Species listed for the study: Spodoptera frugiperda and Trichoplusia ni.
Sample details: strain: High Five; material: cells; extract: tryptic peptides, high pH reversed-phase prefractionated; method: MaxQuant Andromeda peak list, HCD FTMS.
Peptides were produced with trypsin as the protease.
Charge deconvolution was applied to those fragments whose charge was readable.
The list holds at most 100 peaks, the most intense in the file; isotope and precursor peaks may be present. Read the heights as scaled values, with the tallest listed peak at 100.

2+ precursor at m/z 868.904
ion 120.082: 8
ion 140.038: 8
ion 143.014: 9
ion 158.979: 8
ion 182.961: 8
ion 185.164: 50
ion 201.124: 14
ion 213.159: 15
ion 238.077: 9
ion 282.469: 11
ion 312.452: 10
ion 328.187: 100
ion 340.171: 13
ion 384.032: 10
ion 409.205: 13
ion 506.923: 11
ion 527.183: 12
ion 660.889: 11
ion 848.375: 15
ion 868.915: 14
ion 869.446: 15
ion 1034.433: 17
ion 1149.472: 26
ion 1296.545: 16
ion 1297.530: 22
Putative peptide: VIDIFDADGN[-17.0265]GEVDFK
Estimated confidence: 35%
Ions assigned: {"120.08": "imm. F", "185.16": "a2", "213.16": "b2", "328.19": "b3", "409.21": "y3", "848.38": "y8", "1034.43": "y10", "1149.47": "y11", "1296.55": "y12"}